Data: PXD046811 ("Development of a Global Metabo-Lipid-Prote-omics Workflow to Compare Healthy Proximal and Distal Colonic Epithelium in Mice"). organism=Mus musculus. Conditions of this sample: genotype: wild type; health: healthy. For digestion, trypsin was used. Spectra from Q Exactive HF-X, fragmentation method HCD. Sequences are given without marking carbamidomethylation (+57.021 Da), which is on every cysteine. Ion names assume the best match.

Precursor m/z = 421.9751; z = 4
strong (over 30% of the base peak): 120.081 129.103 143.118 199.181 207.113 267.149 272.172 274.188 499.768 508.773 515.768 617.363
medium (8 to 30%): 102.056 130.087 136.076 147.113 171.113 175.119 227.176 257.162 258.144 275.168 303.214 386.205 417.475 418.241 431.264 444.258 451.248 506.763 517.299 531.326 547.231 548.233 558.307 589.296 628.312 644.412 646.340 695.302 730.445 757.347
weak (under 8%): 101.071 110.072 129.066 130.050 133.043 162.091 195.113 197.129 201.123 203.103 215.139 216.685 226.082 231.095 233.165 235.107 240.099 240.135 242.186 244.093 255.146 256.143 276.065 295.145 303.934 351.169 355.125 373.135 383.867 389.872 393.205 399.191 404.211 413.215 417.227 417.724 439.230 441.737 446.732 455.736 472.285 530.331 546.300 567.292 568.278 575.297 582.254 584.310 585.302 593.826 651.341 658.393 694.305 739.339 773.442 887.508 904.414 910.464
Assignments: imm(Q) (101.071); imm(E) (102.056); y1-H2O (129.103); y1-NH3 (130.087); y1 (147.113); b2 (240.099); y2-H2O (257.162); y2-NH3 (258.144); y2 (275.168); b3-NH3 (351.169); y3-H2O (386.205); y3 (404.211); precursor-H2O⁴⁺ (417.475); precursor-NH3⁴⁺ (417.724); b4 (439.230); y7²⁺ (444.258); y4 (517.299); b5 (568.278); y5 (646.340); y7 (887.508)
Possible sequences:
1) [Gln->pyro-Glu]-QQKAETELKELEQK	90%
Mods: cyclisation to pyroglutamate on the N-terminus
Molecular formula: C72H121N19O27
Precursor error: +2.0 ppm
Matched intensity: 18%
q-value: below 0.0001
Source protein: Myosin-11 (Myh11, O08638)
Location: 868-881
Observed mass: 1683.871 Da
Stretches of unproven order: Q1-Q2, K3-A4, T6-E7, L8-K9
Likely co-fragmented peptide: IISVGVQK/2 at m/z 422.27, with b2 (227.176); y4 (431.264); y5 (530.331); y6 (617.363); y7 (730.445)